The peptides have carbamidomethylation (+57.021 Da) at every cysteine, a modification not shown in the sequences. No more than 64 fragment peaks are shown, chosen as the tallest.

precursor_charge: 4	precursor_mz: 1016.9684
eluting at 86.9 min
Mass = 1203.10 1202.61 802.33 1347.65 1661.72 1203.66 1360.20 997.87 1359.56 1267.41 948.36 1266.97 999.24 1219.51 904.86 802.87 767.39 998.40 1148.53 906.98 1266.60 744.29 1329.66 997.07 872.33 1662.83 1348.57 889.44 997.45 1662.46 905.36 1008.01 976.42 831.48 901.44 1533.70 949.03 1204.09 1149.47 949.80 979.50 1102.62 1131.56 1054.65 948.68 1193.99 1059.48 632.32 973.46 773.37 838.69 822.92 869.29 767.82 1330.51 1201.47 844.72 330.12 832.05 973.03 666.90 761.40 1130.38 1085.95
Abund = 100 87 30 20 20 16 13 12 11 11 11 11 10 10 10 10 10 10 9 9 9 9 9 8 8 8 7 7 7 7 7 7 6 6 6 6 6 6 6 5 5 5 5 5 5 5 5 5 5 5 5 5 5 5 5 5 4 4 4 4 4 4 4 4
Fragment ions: 904.86 = y18 2+ | 948.68 = y19 2+ | 997.87 = y20 2+ | 1054.65 = y21 2+ | 1202.61 = y24 2+ | 802.33 = y24 3+ | 1266.97 = y25 2+ | 1359.56 = y26 2+ | 906.98 = y26 3+ | 997.07 = y29 3+ | 330.12 = b3 | 632.32 = b6 | 761.40 = b7 | 889.44 = b8 | 976.42 = b9 | 1148.53 = b11 | 1219.51 = b12 | 1347.65 = b13 | 1533.70 = b14 | 767.39 = b14 2+ | 1661.72 = b15 | 744.29 = b7-NH3 | 872.33 = b8-NH3 | 1131.56 = b11-NH3 | 1201.47 = b12-H2O | 1149.47 = b11 M+1 | 1348.57 = b13 M+1
Rank 1: SEITSNEQSTAAQWQPQALVSANGGTPTHDSGPQGGWNR (0.90)
Mods: none | Error: -4.9 ppm | Cleavages seen: 15 of 38 | Order not shown by the fragments: S1-I3, T4-N6, P16-A18, A22-R39

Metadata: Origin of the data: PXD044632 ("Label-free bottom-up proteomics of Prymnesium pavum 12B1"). The biological source of the sample is Prymnesium parvum. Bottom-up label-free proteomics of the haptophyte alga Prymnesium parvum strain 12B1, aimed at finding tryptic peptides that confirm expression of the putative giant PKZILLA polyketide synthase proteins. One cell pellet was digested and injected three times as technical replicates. Sample details: strain: 12B1; material: lyophilized cell pellet; extract: tryptic peptides (urea/SDS lysate). Digestion protease: trypsin. Tandem mass spectra were obtained on Orbitrap Fusion by means of CID fragmentation. Fragments were measured at unit resolution, so match them within 0.5 m/z.